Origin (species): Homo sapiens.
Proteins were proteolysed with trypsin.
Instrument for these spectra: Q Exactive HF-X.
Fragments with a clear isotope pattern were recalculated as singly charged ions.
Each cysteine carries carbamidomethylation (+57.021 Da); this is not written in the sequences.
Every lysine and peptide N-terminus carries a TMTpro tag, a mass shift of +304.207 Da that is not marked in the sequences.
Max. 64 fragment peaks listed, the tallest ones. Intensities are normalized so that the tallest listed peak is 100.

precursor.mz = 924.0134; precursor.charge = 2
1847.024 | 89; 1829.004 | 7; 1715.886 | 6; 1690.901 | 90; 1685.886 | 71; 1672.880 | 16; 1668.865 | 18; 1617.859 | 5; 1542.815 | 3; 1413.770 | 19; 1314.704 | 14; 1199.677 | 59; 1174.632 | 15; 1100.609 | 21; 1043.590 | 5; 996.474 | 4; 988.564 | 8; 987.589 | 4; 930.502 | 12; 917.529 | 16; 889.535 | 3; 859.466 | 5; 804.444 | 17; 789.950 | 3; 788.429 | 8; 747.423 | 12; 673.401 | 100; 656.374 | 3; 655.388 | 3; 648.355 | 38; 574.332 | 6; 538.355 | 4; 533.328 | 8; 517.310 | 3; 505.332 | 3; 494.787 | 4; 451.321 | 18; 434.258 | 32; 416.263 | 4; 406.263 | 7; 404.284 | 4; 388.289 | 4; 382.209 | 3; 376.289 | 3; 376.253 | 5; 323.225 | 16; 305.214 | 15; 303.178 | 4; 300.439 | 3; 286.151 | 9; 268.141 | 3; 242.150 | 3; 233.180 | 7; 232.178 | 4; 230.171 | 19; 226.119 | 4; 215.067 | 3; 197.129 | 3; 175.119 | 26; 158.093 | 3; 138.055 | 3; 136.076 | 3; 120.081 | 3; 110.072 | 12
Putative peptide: EVDVGLAADVGTLQR (confident, 99%)
Modifications: only the fixed ones | Mass error: +0.1 ppm | Explained intensity: 62% | Backbone bonds with an ion: 14 of 14 | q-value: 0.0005 | Protein: Delta(3,5)-Delta(2,4)-dienoyl-CoA isomerase, mitochondrial (ECH1, Q13011) | Position in protein: 197-211
Peak annotations:
m/z 158.093: y(1)-17
m/z 175.119: y(1)
m/z 242.150: LQ internal
m/z 286.151: y(2)-17
m/z 303.178: y(2)
m/z 305.214: whole tag
m/z 406.263: a(1)
m/z 416.263: y(3)
m/z 434.258: b(1)
m/z 505.332: a(2)
m/z 517.310: y(4)
m/z 533.328: b(2)
m/z 574.332: y(5)
m/z 648.355: b(3)
m/z 655.388: y(6)-18
m/z 656.374: y(6)-17
m/z 673.401: y(6)
m/z 747.423: b(4)
m/z 788.429: y(7)
m/z 804.444: b(5)
m/z 859.466: y(8)
m/z 889.535: a(6)
m/z 917.529: b(6)
m/z 930.502: y(9)
m/z 988.564: b(7)
m/z 1043.590: y(10)
m/z 1100.609: y(11)
m/z 1174.632: b(9)
m/z 1199.677: y(12)
m/z 1314.704: y(13)
m/z 1413.770: y(14)
m/z 1847.024: parent